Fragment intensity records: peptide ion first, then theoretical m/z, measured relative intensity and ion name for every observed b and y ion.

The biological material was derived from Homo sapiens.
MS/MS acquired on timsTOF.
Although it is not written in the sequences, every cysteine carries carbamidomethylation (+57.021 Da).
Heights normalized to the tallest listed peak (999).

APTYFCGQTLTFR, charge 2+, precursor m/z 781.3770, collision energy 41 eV
<pre>
[270.145, 546] "b3"
[423.235, 554] "y3"
[433.208, 783] "b4"
[536.319, 518] "y4"
[580.277, 489] "b5"
[637.367, 388] "y5"
[740.307, 273] "b6"
[765.425, 489] "y6"
[822.447, 747] "y7"
[982.477, 999] "y8"
[1129.546, 560] "y9"
[1139.519, 180] "b10"
[1240.567, 323] "b11"
[1292.609, 208] "y10"
[1393.657, 460] "y11"
</pre>

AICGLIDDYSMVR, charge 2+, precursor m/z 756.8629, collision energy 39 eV
<pre>
[345.159, 399] "b3"
[402.181, 443] "b4"
[492.260, 399] "y4"
[515.265, 366] "b5"
[655.323, 461] "y5"
[743.376, 33] "b7"
[770.350, 201] "y6"
[858.403, 80] "b8"
[885.377, 948] "y7"
[998.461, 999] "y8"
[1111.545, 267] "y9"
[1168.567, 494] "y10"
[1328.597, 230] "y11"
</pre>

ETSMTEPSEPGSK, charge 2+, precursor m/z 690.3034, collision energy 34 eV
<pre>
[388.219, 999] "y4"
[517.262, 837] "y5"
[679.260, 932] "b6"
[701.346, 675] "y7"
[830.389, 702] "y8"
[931.437, 999] "y9"
[1062.477, 688] "y10"
[1149.509, 985] "y11"
</pre>

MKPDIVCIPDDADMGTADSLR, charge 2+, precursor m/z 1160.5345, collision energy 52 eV
<pre>
[472.222, 874] "b4"
[585.307, 230] "b5"
[684.375, 817] "b6"
[719.368, 471] "y7"
[844.406, 634] "b7"
[850.409, 999] "y8"
[957.490, 327] "b8"
[1151.500, 932] "y11"
[1284.596, 490] "b11"
[1363.579, 221] "y13"
</pre>

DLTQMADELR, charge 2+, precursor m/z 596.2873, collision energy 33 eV
<pre>
[229.118, 152] "b2"
[288.203, 177] "y2"
[330.166, 216] "b3"
[417.246, 144] "y3"
[458.225, 114] "b4"
[532.273, 241] "y4"
[589.265, 84] "b5"
[603.310, 657] "y5"
[734.350, 999] "y6"
[862.409, 220] "y7"
[963.456, 196] "y8"
</pre>

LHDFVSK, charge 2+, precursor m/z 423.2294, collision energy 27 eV
<pre>
[234.145, 53] "y2"
[251.150, 513] "b2"
[333.213, 999] "y3"
[366.177, 577] "b3"
[480.282, 401] "y4"
[513.246, 230] "b4"
[595.309, 849] "y5"
[612.314, 315] "b5"
[699.346, 96] "b6"
[732.367, 139] "y6"
</pre>

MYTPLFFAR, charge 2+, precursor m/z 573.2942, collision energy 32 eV
<pre>
[393.224, 712] "y3"
[396.159, 279] "b3"
[540.293, 418] "y4"
[606.296, 467] "b5"
[653.377, 410] "y5"
[750.430, 999] "y6"
[851.477, 679] "y7"
[1014.541, 147] "y8"
</pre>

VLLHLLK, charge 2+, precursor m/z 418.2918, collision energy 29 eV
<pre>
[373.281, 455] "y3"
[463.303, 455] "b4"
[510.340, 999] "y4"
[576.387, 699] "b5"
[623.424, 779] "y5"
[736.508, 430] "y6"
</pre>

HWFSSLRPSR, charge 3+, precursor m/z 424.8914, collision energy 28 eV
<pre>
[324.146, 704] "b2"
[358.214, 371] "y6²⁺"
[359.204, 95] "y3"
[471.214, 281] "b3"
[475.264, 799] "y8²⁺"
[515.305, 342] "y4"
[568.304, 999] "y9²⁺"
[802.453, 233] "y7"
[949.521, 514] "y8"
</pre>

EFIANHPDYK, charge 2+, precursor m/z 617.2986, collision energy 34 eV
<pre>
[277.118, 502] "b2"
[310.176, 999] "y2"
[390.202, 449] "b3"
[461.239, 287] "b4"
[522.256, 401] "y4"
[575.282, 191] "b5"
[659.315, 359] "y5"
[712.341, 347] "b6"
[773.358, 754] "y6"
[809.394, 293] "b7"
[844.395, 759] "y7"
[924.421, 323] "b8"
[957.479, 825] "y8"
[1087.484, 383] "b9"
</pre>

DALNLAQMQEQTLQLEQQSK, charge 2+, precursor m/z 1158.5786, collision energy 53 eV
<pre>
[300.155, 666] "b3"
[362.203, 321] "y3"
[414.198, 386] "b4"
[490.262, 362] "y4"
[527.282, 999] "b5"
[598.320, 724] "b6"
[619.305, 286] "y5"
[726.378, 532] "b7"
[732.389, 444] "y6"
[857.419, 619] "b8"
[860.447, 380] "y7"
[973.531, 216] "y8"
[1074.579, 251] "y9"
[1242.578, 292] "b11"
[1331.680, 76] "y11"
</pre>

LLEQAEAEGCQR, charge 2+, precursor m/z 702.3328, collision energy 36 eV
<pre>
[356.218, 525] "b3"
[484.277, 887] "b4"
[520.230, 542] "y4"
[555.314, 267] "b5"
[649.272, 999] "y5"
[684.356, 353] "b6"
[720.309, 344] "y6"
[755.393, 551] "b7"
[849.352, 353] "y7"
[884.436, 525] "b8"
[920.389, 224] "y8"
[1048.448, 293] "y9"
[1177.490, 336] "y10"
</pre>